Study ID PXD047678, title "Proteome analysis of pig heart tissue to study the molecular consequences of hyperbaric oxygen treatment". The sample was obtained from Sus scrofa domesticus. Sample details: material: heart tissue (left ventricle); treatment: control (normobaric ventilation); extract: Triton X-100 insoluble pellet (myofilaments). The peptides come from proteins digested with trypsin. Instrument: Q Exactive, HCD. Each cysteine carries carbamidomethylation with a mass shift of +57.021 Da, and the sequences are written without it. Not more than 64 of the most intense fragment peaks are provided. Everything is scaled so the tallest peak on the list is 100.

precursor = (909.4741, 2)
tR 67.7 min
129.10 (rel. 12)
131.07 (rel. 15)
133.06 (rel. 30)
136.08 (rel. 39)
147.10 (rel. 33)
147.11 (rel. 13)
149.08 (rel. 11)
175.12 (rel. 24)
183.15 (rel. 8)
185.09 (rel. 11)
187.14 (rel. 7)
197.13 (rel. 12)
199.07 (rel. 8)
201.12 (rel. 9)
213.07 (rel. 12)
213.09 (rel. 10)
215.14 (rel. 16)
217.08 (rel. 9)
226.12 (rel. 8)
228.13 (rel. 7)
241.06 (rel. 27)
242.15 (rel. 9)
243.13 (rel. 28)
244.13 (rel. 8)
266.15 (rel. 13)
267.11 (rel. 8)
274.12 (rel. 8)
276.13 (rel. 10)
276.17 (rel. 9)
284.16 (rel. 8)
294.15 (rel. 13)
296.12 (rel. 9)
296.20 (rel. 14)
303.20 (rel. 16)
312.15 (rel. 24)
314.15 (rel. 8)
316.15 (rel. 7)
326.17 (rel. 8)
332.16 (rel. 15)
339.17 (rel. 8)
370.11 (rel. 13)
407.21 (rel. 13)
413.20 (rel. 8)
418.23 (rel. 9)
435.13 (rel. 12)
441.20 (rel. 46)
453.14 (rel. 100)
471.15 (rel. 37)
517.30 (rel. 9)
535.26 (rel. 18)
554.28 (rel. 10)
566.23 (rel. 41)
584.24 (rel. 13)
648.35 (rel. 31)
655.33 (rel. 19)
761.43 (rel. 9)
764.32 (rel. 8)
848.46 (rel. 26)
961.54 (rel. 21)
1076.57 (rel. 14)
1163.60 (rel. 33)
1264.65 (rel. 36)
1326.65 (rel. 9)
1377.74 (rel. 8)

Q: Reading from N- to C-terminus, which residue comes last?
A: Arginine, R.

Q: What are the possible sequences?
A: [-17.0265]-QSLELTSDLSILQMTR
Estimated probability: 99%

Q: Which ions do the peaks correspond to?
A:
- 441.20: b4
- 1264.65: y11
- 1163.60: y10
- 648.35: y5
- 848.46: y7
- 175.12: y1
- 312.15: b3
- 961.54: y8
- 655.33: b6
- 535.26: y4
- 1076.57: y9
- 294.15: b3-H2O
- 407.21: y3
- 554.28: b5
- 276.17: y2
- 761.43: y6
- 1377.74: y12
- 284.16: a3
- 413.20: a4
- 199.07: b2
- 316.15: SDL internal

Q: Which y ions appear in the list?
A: y1, y2, y3, y4, y5, y6, y7, y8, y9, y10, y11 and y12.

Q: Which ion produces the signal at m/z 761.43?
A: At m/z 761.43 the ion is y6, which denotes the last 6 residues (ILQMTR), charge 1+.

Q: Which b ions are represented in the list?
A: b2, b3, b4, b5 and b6.